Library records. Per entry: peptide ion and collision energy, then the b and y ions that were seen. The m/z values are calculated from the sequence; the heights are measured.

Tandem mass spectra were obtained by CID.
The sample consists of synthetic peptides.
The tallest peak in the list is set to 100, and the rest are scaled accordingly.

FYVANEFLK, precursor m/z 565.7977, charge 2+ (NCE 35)
260.1969[2%] <y2>
311.1390[54%] <b2>
407.2653[3%] <y3>
410.2074[19%] <b3>
410.7318[4%] <y7^2>
481.2445[4%] <b4>
492.2635[3%] <y8^2>
536.3079[4%] <y4>
595.2875[2%] <b5>
650.3508[12%] <y5>
721.3879[54%] <y6>
820.4564[100%] <y7>
983.5197[2%] <y8>
984.4825[5%] <b8>

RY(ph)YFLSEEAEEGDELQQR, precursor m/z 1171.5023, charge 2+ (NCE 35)
431.2361[4%] <y3>
544.3202[19%] <y4>
563.2014[3%] <b3>
652.2917[2%] <y11^2>
673.3628[89%] <y5>
710.2698[6%] <b4>
760.3290[1%] <y13^2>
788.3897[2%] <y6>
816.8710[1%] <y14^2>
823.3539[22%] <b5>
835.3245[1%] <b13^2>
845.4112[49%] <y7>
899.8458[2%] <b14^2>
910.3859[5%] <b6>
956.3879[10%] <b15^2>
974.4537[38%] <y8>
1039.4285[23%] <b7>
1084.4464[2%] <b17^2>
1093.4517[5%] <y17^2>
1103.4963[21%] <y9>
1174.5334[2%] <y10>
1239.5082[22%] <b9>
1303.5760[33%] <y11>
1368.5508[37%] <b10>
1432.6187[13%] <y12>
1497.5934[57%] <b11>
1519.6506[21%] <y13>
1554.6149[5%] <b12>
1632.7347[6%] <y14>
1669.6417[100%] <b13>
1779.8032[5%] <y15>
1798.6843[14%] <b14>
1911.7684[9%] <b15>

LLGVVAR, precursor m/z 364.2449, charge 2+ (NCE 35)
227.1754[45%] <b2>
246.1561[2%] <y2>
284.1969[2%] <b3>
345.2245[16%] <y3>
383.2653[9%] <b4>
444.2929[2%] <y4>
482.3337[2%] <b5>
501.3144[100%] <y5>
614.3984[3%] <y6>

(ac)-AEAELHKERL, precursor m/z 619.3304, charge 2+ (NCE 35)
243.0975[13%] <b2>
288.2030[12%] <y2>
314.1347[21%] <b3>
341.7034[7%] <y5^2>
398.2454[11%] <y6^2>
417.2456[23%] <y3>
443.1772[27%] <b4>
462.7667[5%] <y7^2>
475.7325[1%] <b8^2>
498.2853[39%] <y8^2>
545.3406[45%] <y4>
553.7831[50%] <b9^2>
556.2613[7%] <b5>
562.8066[100%] <y9^2>
682.3995[56%] <y5>
693.3203[15%] <b6>
795.4835[30%] <y6>
821.4152[13%] <b7>
924.5261[13%] <y7>
950.4578[6%] <b8>
995.5632[6%] <y8>

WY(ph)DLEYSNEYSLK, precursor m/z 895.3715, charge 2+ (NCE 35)
260.1969[1%] <y2>
347.2289[8%] <y3>
430.1162[12%] <b2>
510.2922[11%] <y4>
545.1432[23%] <b3>
623.3035[1%] <y10^2>
639.3348[9%] <y5>
658.2272[21%] <b4>
680.8170[1%] <y11^2>
753.3777[15%] <y6>
787.2698[36%] <b5>
802.3318[3%] <y12^2>
840.4098[61%] <y7>
950.3332[15%] <b6>
1003.4731[100%] <y8>
1037.3652[6%] <b7>
1132.5157[44%] <y9>
1151.4081[3%] <b8>
1245.5997[13%] <y10>
1280.4507[6%] <b9>
1360.6267[22%] <y11>
1443.5140[6%] <b10>
1530.5461[2%] <b11>
1603.6564[2%] <y12>
1643.6301[2%] <b12>